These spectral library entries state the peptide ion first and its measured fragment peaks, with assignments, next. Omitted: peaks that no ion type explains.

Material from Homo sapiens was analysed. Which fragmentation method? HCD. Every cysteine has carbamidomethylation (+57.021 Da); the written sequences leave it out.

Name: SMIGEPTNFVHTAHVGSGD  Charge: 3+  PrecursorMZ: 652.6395
<pre>
110.072 (rel. int. 8.4) (imm. H)
171.114 (rel. int. 16.7) (internal IG)
187.072 (rel. int. 5.1) (internal GE)
191.068 (rel. int. 5.5) (y2)
191.086 (rel. int. 84.0) (a2)
199.109 (rel. int. 7.9) (internal PT)
219.081 (rel. int. 77.0) (b2)
237.137 (rel. int. 4.2) (internal VH)
278.101 (rel. int. 4.2) (y3)
295.142 (rel. int. 5.3) (internal PTN-H2O)
300.158 (rel. int. 10.4) (internal IGE)
313.153 (rel. int. 9.5) (internal PTN)
317.111 (rel. int. 4.6) (y4-H2O)
332.165 (rel. int. 6.7) (b3)
335.122 (rel. int. 7.1) (y4)
416.181 (rel. int. 5.5) (y5-H2O)
434.190 (rel. int. 18.9) (y5)
447.211 (rel. int. 4.2) (internal HTAH)
460.223 (rel. int. 10.0) (internal PTNF)
571.252 (rel. int. 15.8) (y6)
620.789 (rel. int. 8.1) (y12²⁺)
642.286 (rel. int. 9.2) (y7)
671.317 (rel. int. 9.7) (y13²⁺)
696.355 (rel. int. 6.1) (internal PTNFVH)
710.840 (rel. int. 17.8) (y14-H2O²⁺)
719.843 (rel. int. 100.0) (y14²⁺)
743.335 (rel. int. 18.3) (y8)
775.362 (rel. int. 10.6) (y15-H2O²⁺)
803.867 (rel. int. 6.1) (y16-H2O²⁺)
804.359 (rel. int. 7.8) (y16-NH3²⁺)
812.875 (rel. int. 34.7) (y16²⁺)
813.376 (rel. int. 37.9) (y16²⁺ iso1)
860.910 (rel. int. 5.3) (y17-NH3²⁺)
862.387 (rel. int. 7.0) (y9-H2O)
869.422 (rel. int. 19.2) (y17²⁺)
880.394 (rel. int. 33.9) (y9)
979.464 (rel. int. 22.3) (y10)
1126.534 (rel. int. 11.0) (y11)
1240.585 (rel. int. 7.1) (y12)
1438.683 (rel. int. 5.3) (y14)
</pre>
Conf.: 0.99